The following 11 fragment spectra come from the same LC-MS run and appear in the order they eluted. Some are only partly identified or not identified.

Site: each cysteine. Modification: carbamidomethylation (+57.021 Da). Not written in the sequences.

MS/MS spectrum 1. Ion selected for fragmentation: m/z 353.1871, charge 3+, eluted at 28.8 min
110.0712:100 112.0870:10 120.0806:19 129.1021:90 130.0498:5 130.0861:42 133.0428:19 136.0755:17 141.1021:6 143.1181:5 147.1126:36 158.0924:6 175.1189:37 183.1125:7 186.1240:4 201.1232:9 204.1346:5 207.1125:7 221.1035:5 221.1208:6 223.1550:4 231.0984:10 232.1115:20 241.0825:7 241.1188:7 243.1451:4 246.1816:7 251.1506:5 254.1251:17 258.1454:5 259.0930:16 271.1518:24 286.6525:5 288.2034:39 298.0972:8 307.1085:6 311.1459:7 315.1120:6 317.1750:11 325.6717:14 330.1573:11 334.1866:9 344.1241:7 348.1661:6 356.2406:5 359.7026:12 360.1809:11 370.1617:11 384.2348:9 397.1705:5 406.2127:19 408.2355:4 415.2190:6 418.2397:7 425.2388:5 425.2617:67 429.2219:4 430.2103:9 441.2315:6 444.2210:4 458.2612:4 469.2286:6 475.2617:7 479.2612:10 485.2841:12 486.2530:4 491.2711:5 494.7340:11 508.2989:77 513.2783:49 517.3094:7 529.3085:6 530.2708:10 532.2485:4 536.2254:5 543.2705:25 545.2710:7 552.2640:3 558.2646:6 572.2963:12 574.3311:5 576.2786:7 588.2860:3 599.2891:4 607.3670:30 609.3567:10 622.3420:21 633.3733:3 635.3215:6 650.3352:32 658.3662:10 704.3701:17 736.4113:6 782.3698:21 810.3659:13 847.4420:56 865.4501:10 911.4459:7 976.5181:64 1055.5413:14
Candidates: {"KEEVM(ox)HIR": "99%"}
Share of listed intensity explained: 30%; Order not fixed by the main ion series: K1-E2, E3-V4
Assigned peaks:
- immonium H, 110.0712
- y4-CH4SO, 508.2989
- y3, 425.2617
- y2, 288.2034
- y1, 175.1189
- y5-CH4SO, 607.3670
- y4, 572.2963
- b3-NH3, 370.1617
- immonium R-NH3, 112.0870
- y7-CH4SO, 865.4501
- b2-NH3, 241.1188
- y7-H2O, 911.4459
- y6-CH4SO, 736.4113
- y1-NH3, 158.0924
- b4-NH3, 469.2286
- y4++, 286.6525
- b2, 258.1454
- y3-NH3, 408.2355
- b4, 486.2530
- a4, 458.2612

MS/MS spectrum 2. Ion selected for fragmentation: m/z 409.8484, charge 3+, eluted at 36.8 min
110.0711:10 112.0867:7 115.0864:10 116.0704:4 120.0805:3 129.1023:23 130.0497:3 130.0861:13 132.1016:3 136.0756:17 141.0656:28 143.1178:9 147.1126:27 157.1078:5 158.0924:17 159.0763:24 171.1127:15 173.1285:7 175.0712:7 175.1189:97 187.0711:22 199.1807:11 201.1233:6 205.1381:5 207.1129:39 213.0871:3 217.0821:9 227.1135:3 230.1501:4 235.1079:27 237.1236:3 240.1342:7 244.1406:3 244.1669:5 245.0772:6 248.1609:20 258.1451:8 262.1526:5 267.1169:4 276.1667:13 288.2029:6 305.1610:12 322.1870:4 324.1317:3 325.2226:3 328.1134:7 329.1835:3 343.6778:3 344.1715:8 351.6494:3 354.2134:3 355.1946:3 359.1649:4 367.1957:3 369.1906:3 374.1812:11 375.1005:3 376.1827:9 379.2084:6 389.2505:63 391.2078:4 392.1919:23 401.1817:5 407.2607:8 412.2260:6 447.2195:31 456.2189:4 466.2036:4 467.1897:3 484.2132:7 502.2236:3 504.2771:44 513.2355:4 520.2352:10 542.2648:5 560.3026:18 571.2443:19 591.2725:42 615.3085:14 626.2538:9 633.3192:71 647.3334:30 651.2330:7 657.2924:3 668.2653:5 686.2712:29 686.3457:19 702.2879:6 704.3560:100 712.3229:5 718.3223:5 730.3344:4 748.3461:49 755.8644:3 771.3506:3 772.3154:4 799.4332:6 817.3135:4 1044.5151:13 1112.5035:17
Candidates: {"DSRPDDMYTK": "90%"}
Share of listed intensity explained: 16%; Order not fixed by the main ion series: none
Assigned peaks:
- b6, 686.2712
- y1, 147.1126
- y1-H2O, 129.1023
- y2, 248.1609
- b5, 571.2443
- y9, 1112.5035
- immonium Y, 136.0756
- y1-NH3, 130.0861
- immonium R-NH3, 112.0867
- a2, 175.0712
- b6-H2O, 668.2653
- y4, 542.2648
- b4, 456.2189
- b7, 817.3135
- y6, 772.3154
- b3, 359.1649
- y2-NH3++, 116.0704
- y2-H2O, 230.1501
- y8++, 513.2355
- y5, 657.2924

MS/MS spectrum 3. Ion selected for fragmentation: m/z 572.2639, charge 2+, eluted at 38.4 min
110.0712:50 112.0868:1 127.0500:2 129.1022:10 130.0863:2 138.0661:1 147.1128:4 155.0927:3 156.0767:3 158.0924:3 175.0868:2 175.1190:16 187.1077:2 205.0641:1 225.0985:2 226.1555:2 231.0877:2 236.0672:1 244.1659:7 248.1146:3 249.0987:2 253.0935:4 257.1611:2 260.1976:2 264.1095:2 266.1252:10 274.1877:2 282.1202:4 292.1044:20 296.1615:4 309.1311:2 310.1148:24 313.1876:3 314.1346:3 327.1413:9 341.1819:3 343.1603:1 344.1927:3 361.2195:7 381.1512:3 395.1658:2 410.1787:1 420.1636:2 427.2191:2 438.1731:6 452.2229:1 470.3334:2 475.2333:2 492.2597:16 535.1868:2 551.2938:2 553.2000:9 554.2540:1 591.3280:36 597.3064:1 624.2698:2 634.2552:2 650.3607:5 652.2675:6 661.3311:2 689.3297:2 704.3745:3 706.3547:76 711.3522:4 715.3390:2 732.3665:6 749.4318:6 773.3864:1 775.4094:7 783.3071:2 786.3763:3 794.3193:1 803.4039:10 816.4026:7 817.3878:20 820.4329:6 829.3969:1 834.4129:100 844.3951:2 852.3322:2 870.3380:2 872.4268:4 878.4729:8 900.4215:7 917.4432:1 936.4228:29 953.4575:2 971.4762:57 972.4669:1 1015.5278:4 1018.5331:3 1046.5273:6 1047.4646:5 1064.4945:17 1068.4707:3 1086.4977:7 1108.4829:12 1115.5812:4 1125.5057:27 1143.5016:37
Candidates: {"GDHQDVMSVR": "99%"}
Share of listed intensity explained: 62%; Order not fixed by the main ion series: none
Assigned peaks:
- y7, 834.4129
- y6, 706.3547
- y8, 971.4762
- immonium H, 110.0712
- y5, 591.3280
- b3, 310.1148
- y7-NH3, 817.3878
- b3-H2O, 292.1044
- y4, 492.2597
- y1, 175.1190
- int(HQ), 266.1252
- b5, 553.2000
- y3, 361.2195
- y7-H2O, 816.4026
- y9, 1086.4977
- b6, 652.2675
- b4, 438.1731
- int(DH), 253.0935
- a3, 282.1202
- y1-NH3, 158.0924
- int(DHQ), 381.1512
- y3-NH3, 344.1927
- b8, 870.3380
- y2-NH3, 257.1611
- y6-NH3, 689.3297
- b7, 783.3071
- b5-H2O, 535.1868
- b8-H2O, 852.3322
- y8-H2O, 953.4575
- b4-H2O, 420.1636
- y2, 274.1877
- y4-NH3, 475.2333
- a6, 624.2698
- int(SV), 187.1077
- int(DH-CO), 225.0985
- b6-H2O, 634.2552
- immonium R-NH3, 112.0868
- a4, 410.1787
- int(QDV), 343.1603

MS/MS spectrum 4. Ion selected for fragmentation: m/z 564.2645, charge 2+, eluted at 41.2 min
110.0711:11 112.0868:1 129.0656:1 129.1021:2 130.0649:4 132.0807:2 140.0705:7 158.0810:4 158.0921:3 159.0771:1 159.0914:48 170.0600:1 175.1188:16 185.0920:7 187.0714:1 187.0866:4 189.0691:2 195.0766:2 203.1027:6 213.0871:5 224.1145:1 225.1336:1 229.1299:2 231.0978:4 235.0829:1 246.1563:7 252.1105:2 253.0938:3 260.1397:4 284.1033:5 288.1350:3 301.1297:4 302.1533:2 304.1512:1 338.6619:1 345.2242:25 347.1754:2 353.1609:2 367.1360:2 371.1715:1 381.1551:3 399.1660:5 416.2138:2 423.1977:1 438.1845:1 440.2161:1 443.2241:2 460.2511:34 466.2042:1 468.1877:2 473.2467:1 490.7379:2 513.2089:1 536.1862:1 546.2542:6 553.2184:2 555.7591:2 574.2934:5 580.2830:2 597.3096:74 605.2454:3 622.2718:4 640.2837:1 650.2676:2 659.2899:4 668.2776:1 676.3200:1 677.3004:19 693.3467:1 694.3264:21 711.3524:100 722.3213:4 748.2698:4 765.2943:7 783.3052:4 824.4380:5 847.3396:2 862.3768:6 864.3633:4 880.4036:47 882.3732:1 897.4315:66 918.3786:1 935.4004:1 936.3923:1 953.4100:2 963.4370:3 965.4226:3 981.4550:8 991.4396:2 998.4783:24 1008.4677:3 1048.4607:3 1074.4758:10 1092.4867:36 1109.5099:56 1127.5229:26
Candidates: {"ETWNHDVAR": "99%"}
Share of listed intensity explained: 71%; Order not fixed by the main ion series: none
Assigned peaks:
- y6, 711.3524
- y5, 597.3096
- y7, 897.4315
- immonium W, 159.0914
- y7-NH3, 880.4036
- y4, 460.2511
- precursor, 1127.5229
- y3, 345.2242
- y8, 998.4783
- y6-NH3, 694.3264
- y1, 175.1188
- immonium H, 110.0711
- y8-NH3, 981.4550
- b6-H2O, 765.2943
- y2, 246.1563
- a2, 203.1027
- b3-H2O, 399.1660
- b2-H2O, 213.0871
- int(TW-CO), 260.1397
- int(WN), 301.1297
- b2, 231.0978
- b6, 783.3052
- b7-H2O, 864.3633
- int(TW), 288.1350
- y1-NH3, 158.0921
- int(HD), 253.0938
- y5-NH3, 580.2830
- int(NH), 252.1105
- y2-NH3, 229.1299
- b5-H2O, 650.2676
- y8-H2O++, 490.7379
- int(NHD), 367.1360
- y6-H2O++, 347.1754
- b8, 953.4100
- y4-NH3, 443.2241
- int(WNHD), 553.2184
- immonium R-NH3, 112.0868
- a5, 640.2837
- b5, 668.2776
- int(NHDV), 466.2042
- int(HDVA), 423.1977
- b4-H2O, 513.2089
- b7, 882.3732
- y6-H2O, 693.3467
- b8-H2O, 935.4004
- y7-H2O++, 440.2161
- b8-NH3, 936.3923
- int(NH-CO), 224.1145
- int(WNH), 438.1845

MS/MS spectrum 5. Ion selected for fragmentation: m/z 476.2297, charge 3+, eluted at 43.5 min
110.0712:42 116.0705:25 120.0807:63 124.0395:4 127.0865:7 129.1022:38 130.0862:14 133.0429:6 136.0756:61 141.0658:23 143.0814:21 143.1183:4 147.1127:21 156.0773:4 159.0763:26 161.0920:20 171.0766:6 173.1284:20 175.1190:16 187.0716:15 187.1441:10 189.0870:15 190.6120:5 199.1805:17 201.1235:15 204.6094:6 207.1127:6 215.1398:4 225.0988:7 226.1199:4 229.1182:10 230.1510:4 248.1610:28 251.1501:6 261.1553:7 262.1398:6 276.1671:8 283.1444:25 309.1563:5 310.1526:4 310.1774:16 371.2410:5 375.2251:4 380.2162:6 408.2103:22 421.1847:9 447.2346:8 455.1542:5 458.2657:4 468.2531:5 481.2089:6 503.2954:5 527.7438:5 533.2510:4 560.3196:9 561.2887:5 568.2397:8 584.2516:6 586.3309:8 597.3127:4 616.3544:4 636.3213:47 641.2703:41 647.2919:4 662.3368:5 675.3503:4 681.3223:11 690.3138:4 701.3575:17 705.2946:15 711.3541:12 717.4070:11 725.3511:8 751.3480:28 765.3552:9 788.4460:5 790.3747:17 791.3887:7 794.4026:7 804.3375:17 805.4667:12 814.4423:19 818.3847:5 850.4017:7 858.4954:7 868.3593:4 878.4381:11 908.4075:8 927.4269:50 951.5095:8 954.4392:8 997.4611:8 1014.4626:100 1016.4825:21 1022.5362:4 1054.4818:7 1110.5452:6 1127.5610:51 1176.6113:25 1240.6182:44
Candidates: {"GEGPAHLDM(ox)NITR": "40%", "other": "60%"}
Assigned peaks:
- y11, 1240.6182
- immonium H, 110.0712
- a2, 159.0763
- y11-CH4SO, 1176.6113
- y7-CH4SO, 814.4423
- y6-CH4SO, 701.3575
- y1, 175.1190
- b2, 187.0716
- y7, 878.4381
- y6, 765.3552
- y2, 276.1671
- y5-CH4SO, 586.3309
- b7, 662.3368
- y4, 503.2954
- y3-H2O, 371.2410
- y9-CH4SO, 1022.5362

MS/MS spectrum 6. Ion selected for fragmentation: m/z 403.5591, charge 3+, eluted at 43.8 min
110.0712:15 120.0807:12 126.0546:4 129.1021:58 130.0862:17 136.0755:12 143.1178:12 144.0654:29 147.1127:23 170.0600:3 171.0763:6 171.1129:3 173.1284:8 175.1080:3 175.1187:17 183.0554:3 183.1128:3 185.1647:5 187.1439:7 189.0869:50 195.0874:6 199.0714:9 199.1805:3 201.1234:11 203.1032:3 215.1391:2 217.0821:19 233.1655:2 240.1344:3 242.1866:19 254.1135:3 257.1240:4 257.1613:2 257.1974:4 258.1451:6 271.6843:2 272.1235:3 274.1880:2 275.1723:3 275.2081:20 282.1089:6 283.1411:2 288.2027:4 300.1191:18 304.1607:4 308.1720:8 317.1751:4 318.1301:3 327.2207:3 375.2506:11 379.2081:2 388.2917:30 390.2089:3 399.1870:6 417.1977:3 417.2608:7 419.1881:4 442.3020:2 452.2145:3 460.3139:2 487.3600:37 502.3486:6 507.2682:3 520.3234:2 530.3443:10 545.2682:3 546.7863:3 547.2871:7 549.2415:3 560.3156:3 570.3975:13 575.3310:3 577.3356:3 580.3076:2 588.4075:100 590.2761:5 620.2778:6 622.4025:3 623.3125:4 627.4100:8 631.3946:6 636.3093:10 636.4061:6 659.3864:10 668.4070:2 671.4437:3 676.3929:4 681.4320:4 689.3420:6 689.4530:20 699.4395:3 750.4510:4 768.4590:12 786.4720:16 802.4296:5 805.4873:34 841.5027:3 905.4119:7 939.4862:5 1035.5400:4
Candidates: {"VLGHLVAEDQK": "85%", "other": "15%"}
Share of listed intensity explained: 19%; Order not fixed by the main ion series: V1-G3, A7-D9
Assigned peaks:
- y1-H2O, 129.1021
- y1, 147.1127
- a3, 242.1866
- y1-NH3, 130.0862
- immonium H, 110.0712
- y2-NH3, 258.1451
- y6, 689.3420
- y5, 590.2761
- a2, 185.1647
- y7, 802.4296
- y8, 939.4862
- y2, 275.1723
- y10-NH3++, 546.7863
- y2-H2O, 257.1613
- b5, 520.3234

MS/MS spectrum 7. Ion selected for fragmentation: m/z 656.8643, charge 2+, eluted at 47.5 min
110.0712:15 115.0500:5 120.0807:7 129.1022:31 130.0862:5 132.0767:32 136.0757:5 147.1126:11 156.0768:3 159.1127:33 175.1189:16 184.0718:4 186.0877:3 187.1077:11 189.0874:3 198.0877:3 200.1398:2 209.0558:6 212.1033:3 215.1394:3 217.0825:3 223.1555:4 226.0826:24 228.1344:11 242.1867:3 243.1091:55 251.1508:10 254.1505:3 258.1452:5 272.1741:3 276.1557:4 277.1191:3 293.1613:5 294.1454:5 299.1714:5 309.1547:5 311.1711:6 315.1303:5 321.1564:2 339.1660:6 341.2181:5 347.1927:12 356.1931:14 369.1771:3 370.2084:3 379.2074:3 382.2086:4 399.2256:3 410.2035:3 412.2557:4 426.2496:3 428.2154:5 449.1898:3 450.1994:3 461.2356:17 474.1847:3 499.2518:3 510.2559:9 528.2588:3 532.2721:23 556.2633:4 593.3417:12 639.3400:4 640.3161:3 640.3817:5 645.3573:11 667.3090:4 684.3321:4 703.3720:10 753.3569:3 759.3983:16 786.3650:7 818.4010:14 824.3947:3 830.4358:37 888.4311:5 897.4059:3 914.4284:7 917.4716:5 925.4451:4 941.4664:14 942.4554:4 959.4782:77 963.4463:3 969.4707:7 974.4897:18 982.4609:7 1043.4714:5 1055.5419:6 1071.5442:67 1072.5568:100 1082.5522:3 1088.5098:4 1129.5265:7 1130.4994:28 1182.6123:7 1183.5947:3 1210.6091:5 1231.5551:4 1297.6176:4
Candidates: {"KLPGVDSAQIER": "90%"}
Share of listed intensity explained: 13%; Order not fixed by the main ion series: K1-L2, S7-E11
Assigned peaks:
- y10, 1071.5442
- y9, 974.4897
- y1, 175.1189
- y7, 818.4010
- y6, 703.3720
- y8, 917.4716
- b2, 242.1867

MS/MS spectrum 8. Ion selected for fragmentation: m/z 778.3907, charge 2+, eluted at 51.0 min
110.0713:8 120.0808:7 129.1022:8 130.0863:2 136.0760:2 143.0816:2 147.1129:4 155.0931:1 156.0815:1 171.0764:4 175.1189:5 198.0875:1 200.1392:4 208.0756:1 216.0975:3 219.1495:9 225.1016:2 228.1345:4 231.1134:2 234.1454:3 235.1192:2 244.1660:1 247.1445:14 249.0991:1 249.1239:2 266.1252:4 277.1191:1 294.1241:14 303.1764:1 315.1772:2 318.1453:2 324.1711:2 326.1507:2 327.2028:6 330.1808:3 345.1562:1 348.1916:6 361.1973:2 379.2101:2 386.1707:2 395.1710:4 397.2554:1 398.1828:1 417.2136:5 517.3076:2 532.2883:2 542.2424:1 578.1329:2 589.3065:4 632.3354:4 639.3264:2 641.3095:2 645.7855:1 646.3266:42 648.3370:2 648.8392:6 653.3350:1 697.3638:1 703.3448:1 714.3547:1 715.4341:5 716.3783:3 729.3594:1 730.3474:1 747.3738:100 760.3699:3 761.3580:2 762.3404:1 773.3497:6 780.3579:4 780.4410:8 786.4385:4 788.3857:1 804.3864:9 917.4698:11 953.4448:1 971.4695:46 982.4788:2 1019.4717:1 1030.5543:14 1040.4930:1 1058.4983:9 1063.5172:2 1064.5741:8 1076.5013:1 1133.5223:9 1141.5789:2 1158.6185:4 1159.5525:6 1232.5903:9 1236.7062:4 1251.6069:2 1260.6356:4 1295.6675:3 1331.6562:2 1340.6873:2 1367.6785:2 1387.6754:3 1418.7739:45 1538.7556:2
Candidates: {"YPHQIIGDDTIAGR": "90%"}
Share of listed intensity explained: 30%; Order not fixed by the main ion series: Y1-P2, T10-I11, A12-G13
Assigned peaks:
- y7, 747.3738
- y10, 1030.5543
- y9, 917.4698
- y8, 804.3864
- immonium H, 110.0713
- y1, 175.1189
- y11, 1158.6185
- y6, 632.3354
- y12, 1295.6675
- y5, 517.3076
- int(HQI), 379.2101
- y11-NH3, 1141.5789
- y12++, 648.3370
- immonium Y, 136.0760
- b5, 639.3264
- y3, 303.1764
- y7-H2O, 729.3594
- y7-NH3, 730.3474
- b3, 398.1828

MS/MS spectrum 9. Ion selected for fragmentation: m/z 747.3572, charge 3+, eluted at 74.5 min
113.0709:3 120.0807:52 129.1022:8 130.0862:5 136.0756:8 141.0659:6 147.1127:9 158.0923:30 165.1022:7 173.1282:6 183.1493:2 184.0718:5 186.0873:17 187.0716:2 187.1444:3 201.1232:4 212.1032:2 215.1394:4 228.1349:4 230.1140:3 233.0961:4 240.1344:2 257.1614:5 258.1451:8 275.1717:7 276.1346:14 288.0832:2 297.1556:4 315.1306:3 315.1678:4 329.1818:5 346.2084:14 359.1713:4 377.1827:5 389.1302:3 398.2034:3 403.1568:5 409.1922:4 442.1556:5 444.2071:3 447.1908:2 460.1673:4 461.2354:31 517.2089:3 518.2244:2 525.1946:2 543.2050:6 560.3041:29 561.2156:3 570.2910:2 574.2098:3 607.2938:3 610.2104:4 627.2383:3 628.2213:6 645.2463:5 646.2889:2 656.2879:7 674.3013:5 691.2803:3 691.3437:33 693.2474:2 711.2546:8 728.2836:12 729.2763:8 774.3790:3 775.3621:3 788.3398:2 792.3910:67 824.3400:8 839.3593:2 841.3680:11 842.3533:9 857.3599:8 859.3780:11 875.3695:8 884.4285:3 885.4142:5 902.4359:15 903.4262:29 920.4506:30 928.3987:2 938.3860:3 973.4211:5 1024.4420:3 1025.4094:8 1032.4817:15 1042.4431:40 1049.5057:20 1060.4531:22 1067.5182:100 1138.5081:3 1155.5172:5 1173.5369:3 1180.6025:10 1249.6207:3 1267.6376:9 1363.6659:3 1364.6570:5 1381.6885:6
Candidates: {"NAN(deam)GDTATLNSIFQTMVDAQK": "85%", "N(deam)ANGDTATLNSIFQTMVDAQK": "10%"}
The peaks do not settle the modification site.
Share of listed intensity explained: 80%; Order not fixed by the main ion series: N1-A2, N3-T6, T8-L9
Assigned peaks under the best match:
- y9, 1067.5182
- y7, 792.3910
- immonium F, 120.0807
- b11-H2O, 1042.4431
- y6, 691.3437
- y4, 461.2354
- a2, 158.0923
- y8, 920.4506
- y8-NH3, 903.4262
- y5, 560.3041
- b11, 1060.4531
- y9-H2O, 1049.5057
- b2, 186.0873
- y8-H2O, 902.4359
- y3, 346.2084
- int(FQ), 276.1346
- b8-H2O, 728.2836
- b9-H2O, 841.3680
- b9, 859.3780
- y10, 1180.6025
- b9-NH3, 842.3533
- y11, 1267.6376
- y1, 147.1127
- y2-NH3, 258.1451
- y1-H2O, 129.1022
- y2, 275.1717
- b7-NH3, 628.2213
- y12, 1381.6885
- int(SI-CO), 173.1282
- b7, 645.2463
- int(FQT), 377.1827
- b12-H2O, 1155.5172
- y12-NH3, 1364.6570
- b10, 973.4211
- y1-NH3, 130.0862
- y2-H2O, 257.1614
- y3-NH3, 329.1818
- int(LN), 228.1349
- int(FQT-H2O), 359.1713
- int(TL), 215.1394
- int(LNS), 315.1678
- int(LNS-H2O), 297.1556
- int(SI), 201.1232
- int(TM), 233.0961
- y11-H2O, 1249.6207
- y7-H2O, 774.3790
- y7-NH3, 775.3621
- int(QT), 230.1140
- int(DAQ), 315.1306
- y4-NH3, 444.2071
- b12, 1173.5369
- int(N(deam)GDT), 389.1302
- b7-H2O, 627.2383
- b6, 574.2098
- y12-H2O, 1363.6659
- int(TL-CO), 187.1444
- int(AN(deam)), 187.0716
- int(N(deam)GD), 288.0832
- int(QT-H2O), 212.1032
- int(TMVD), 447.1908

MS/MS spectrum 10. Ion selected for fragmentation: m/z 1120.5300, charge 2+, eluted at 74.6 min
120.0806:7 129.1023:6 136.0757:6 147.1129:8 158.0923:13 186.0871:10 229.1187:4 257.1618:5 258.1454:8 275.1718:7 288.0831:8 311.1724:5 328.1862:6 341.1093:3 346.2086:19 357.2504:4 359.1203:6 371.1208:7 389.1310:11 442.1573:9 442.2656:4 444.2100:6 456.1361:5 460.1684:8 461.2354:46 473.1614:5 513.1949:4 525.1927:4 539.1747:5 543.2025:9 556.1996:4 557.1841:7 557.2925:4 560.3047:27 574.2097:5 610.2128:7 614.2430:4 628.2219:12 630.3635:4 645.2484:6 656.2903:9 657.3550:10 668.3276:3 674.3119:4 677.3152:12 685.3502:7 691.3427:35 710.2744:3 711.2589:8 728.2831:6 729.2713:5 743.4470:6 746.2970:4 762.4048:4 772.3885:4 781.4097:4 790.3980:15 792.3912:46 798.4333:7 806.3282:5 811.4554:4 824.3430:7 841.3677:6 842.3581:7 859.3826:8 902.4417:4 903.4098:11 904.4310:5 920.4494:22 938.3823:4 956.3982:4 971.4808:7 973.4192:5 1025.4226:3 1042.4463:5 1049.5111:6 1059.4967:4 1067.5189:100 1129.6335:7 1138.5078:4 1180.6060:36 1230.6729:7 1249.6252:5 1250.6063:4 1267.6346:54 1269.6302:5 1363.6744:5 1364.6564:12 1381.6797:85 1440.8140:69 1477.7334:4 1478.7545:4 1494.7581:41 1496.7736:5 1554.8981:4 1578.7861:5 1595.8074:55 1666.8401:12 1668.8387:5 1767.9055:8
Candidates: {"NAN(deam)GDTATLNSIFQTMVDAQK": "95%"}
Share of listed intensity explained: 71%; Order not fixed by the main ion series: N1-A2, N3-D5
Assigned peaks:
- y9, 1067.5189
- y12, 1381.6797
- y14, 1595.8074
- y11, 1267.6346
- y7, 792.3912
- y4, 461.2354
- y13, 1494.7581
- y10, 1180.6060
- y6, 691.3427
- y5, 560.3047
- y8, 920.4494
- y3, 346.2086
- a2, 158.0923
- y15, 1666.8401
- b7-NH3, 628.2219
- y12-NH3, 1364.6564
- int(N(deam)GDT), 389.1310
- b2, 186.0871
- b9, 859.3826
- y1, 147.1129
- y16, 1767.9055
- y2-NH3, 258.1454
- int(N(deam)GD), 288.0831
- b9-NH3, 842.3581
- b6-NH3, 557.1841
- y2, 275.1718
- immonium F, 120.0806
- b9-H2O, 841.3677
- b7, 645.2484
- y9-H2O, 1049.5111
- int(AN(deam)GD), 359.1203
- y4-NH3, 444.2100
- y1-H2O, 129.1023
- b8-H2O, 728.2831
- y2-H2O, 257.1618
- b5, 473.1614
- b6, 574.2097
- y11-H2O, 1249.6252
- b8-NH3, 729.2713
- y12-H2O, 1363.6744
- b11-H2O, 1042.4463
- b10, 973.4192
- b5-NH3, 456.1361
- y14-NH3, 1578.7861
- y11-NH3, 1250.6063
- b8, 746.2970
- b10-NH3, 956.3982
- y6-NH3, 674.3119
- y13-NH3, 1477.7334
- y8-H2O, 902.4417
- b6-H2O, 556.1996
- b4-NH3, 341.1093

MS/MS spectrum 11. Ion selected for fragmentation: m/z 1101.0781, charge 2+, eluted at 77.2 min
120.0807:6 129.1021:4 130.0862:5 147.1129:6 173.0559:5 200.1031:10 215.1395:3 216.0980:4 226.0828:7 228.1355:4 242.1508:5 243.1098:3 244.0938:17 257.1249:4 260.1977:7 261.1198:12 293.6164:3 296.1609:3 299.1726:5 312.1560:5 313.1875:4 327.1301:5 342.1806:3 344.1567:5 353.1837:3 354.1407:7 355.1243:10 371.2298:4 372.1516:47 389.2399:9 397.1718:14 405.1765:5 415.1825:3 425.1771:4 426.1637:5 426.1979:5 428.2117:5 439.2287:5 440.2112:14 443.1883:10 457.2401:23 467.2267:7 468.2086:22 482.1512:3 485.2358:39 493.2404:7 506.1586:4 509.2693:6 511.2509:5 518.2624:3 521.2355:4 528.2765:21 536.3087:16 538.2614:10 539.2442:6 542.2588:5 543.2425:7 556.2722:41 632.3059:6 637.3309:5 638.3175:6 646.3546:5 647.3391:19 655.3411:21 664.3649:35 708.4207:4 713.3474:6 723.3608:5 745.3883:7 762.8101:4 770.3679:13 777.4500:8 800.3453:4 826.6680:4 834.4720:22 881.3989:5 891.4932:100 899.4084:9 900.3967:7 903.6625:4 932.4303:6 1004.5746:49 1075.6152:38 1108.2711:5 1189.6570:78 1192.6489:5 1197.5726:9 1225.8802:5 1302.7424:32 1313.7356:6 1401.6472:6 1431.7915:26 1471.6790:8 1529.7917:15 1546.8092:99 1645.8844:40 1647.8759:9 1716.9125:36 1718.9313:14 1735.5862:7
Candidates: {"N(deam)GAQIAVDEINALGGIQFELK": "95%"}
Share of listed intensity explained: 80%; Order not fixed by the main ion series: N1-G2
Assigned peaks:
- y8, 891.4932
- y14, 1546.8092
- y11, 1189.6570
- y9, 1004.5746
- b4, 372.1516
- b6, 556.2722
- y15, 1645.8844
- b5, 485.2358
- y10, 1075.6152
- y16, 1716.9125
- y5, 664.3649
- y12, 1302.7424
- y13, 1431.7915
- a5, 457.2401
- y7, 834.4720
- b5-NH3, 468.2086
- b7, 655.3411
- a6, 528.2765
- y5-NH3, 647.3391
- b3, 244.0938
- y4, 536.3087
- y14-NH3, 1529.7917
- b8, 770.3679
- b4-NH3, 355.1243
- int(AQ), 200.1031
- b6-H2O, 538.2614
- y3, 389.2399
- b12, 1197.5726
- b9, 899.4084
- y6, 777.4500
- y2, 260.1977
- b5-H2O, 467.2267
- b3-H2O, 226.0828
- b4-H2O, 354.1407
- immonium F, 120.0807
- b6-NH3, 539.2442
- b7-NH3, 638.3175
- y1, 147.1129
- y1-NH3, 130.0862
- int(QFE), 405.1765
- a4, 344.1567
- b2, 173.0559
- b9-H2O, 881.3989
- int(INA), 299.1726
- int(QI), 242.1508
- int(EINA), 428.2117
- b7-H2O, 637.3309
- y5-H2O, 646.3546
- y1-H2O, 129.1021
- y3-H2O, 371.2298
- int(GAQ), 257.1249
- int(IN), 228.1355
- int(AQI), 313.1875
- a3, 216.0980
- int(IQFE), 518.2624
- int(AVDE), 415.1825

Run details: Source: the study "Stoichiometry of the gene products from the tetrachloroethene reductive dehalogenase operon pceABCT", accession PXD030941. Digestion of the proteins employed trypsin. The experiment used Orbitrap Exploris 480 as its mass spectrometer.